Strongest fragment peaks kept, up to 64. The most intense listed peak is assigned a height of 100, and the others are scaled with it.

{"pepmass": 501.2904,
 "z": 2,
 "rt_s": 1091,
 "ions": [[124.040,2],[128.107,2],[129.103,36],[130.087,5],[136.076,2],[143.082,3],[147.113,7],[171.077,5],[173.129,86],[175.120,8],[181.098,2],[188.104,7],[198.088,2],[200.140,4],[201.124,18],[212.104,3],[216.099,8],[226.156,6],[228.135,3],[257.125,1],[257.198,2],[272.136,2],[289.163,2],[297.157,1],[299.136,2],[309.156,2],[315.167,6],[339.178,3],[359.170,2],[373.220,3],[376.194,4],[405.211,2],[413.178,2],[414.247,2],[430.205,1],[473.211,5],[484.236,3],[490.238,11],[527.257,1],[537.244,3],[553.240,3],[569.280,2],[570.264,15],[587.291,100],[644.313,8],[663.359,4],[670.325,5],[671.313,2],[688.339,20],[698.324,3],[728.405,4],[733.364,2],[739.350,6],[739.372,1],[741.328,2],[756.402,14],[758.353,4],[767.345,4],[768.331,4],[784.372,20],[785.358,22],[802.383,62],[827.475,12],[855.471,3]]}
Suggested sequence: RVASPTSGVK
Estimated probability: 90%
Modified residues: none; Elemental formula: C42H76N14O14; Monoisotopic mass: 1000.5665 Da; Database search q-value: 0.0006; Source protein: Insulin receptor substrate 2 (IRS2, Q9Y4H2); Neutral mass: 1000.566 Da
Peak labels: 129.103 -> y1-H2O, 130.087 -> y1-NH3, 147.113 -> y1, 414.247 -> b4, 728.405 -> y8-H2O, 739.372 -> b8-NH3, 756.402 -> b8, 827.475 -> y9-H2O, 855.471 -> b9
Apparently also in the isolation window: SLNTPNSNR, charge 2, m/z 501.75; its peaks: 175.120 -> y1, 201.124 -> b2, 289.163 -> y2, 315.167 -> b3, 376.194 -> y3, 490.238 -> y4, 587.291 -> y5, 688.339 -> y6, 802.383 -> y7

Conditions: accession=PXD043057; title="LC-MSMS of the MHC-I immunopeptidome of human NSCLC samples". Species of origin: Homo sapiens. Experimental condition: material: lung tumor tissue; clinical group: non-small cell lung carcinoma; extract: MHC class I immunoprecipitation (W6/32), eluted peptides. No protease digestion was performed before the peptides were measured. Data acquired on orbitrap.